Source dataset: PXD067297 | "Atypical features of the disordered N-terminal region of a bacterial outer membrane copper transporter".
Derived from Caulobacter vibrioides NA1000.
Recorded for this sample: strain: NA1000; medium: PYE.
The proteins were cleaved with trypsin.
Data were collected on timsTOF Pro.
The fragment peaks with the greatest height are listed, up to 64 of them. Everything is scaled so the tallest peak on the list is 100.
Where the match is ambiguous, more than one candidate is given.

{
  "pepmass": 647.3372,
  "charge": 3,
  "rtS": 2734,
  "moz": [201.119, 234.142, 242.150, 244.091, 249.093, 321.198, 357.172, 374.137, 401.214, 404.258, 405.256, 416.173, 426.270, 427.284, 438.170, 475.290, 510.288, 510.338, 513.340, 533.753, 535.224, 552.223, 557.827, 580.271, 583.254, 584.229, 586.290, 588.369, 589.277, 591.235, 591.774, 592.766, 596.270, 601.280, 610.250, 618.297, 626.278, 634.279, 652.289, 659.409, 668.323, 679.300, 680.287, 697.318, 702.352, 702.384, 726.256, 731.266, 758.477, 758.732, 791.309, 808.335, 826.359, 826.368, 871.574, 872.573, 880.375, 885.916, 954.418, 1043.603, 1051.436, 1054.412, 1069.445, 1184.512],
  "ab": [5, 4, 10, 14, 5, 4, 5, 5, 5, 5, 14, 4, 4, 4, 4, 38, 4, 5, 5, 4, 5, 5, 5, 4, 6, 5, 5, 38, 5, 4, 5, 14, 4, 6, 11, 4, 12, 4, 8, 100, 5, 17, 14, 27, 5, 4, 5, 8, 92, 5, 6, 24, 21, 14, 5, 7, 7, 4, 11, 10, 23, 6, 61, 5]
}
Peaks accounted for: 234.142: y_2 +SK, 475.290: y_5 +AGL, 588.369: y_6 +I, 659.409: y_7 +A, 758.477: y_8 +V, 871.574: y_9 +I, 1043.603: y_11 +GD, 557.827: y_12^2 +A, 626.278: b_6, 697.318: b_7 +A, 826.359: b_8 +E, 954.418: b_10 +AG, 1069.445: b_11 +D, 427.284: y_9-H2O^2, 321.198: b_3-H2O, 552.223: b_5-NH3, 679.300: b_7-H2O, 680.287: b_7-NH3, 880.375: b_9-NH3, 1051.436: b_11-H2O, 242.150: int. IAG, 244.091: int. DGA
Best match: QPIDDGAEAGDIVAIAGLSK, probability 0.99
Formula: C83H138N22O31 | Calculated mass: 1938.9898 Da | Mass error: -0.0 ppm | Intensity explained: 67% | Cleavages seen: 11 of 19 | Protein: Large ribosomal subunit assembly factor BipA (bipA, A0A0H3C6J8) | Measured neutral mass: 1938.990 Da